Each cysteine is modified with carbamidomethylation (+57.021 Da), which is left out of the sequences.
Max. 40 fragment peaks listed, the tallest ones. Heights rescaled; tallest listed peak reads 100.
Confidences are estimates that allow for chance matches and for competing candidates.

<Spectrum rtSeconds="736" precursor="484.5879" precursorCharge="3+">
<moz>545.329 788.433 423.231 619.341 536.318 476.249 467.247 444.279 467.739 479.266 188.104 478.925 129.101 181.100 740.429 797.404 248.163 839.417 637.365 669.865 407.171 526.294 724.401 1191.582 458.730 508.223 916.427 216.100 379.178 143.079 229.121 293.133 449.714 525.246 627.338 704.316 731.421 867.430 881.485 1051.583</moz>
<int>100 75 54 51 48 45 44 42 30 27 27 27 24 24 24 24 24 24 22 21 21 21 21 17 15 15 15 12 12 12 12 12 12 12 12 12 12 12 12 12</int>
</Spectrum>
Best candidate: IKNEQDSTLTFR
Reliability: 90%
Chemical formula: C62H102N18O22
Calculated monoisotopic mass: 1450.7416 Da
Cleavages seen: 5 of 11
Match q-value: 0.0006
Neutral mass: 1450.742 Da
Order not fixed by the main ion series: I1-Q5, T10-R12
Annotation: y3 at 423.231; b8-H2O^2 at 449.714; b8^2 at 458.730; y4 at 536.318; y5 at 637.365; y6 at 724.401; y7 at 839.417; b8 at 916.427

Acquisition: The sample: organism: Schwanniomyces etchellsii; strain: CECT 11406; material: yeast cells. The proteins underwent trypsin digestion. Recorded on TripleTOF 6600+.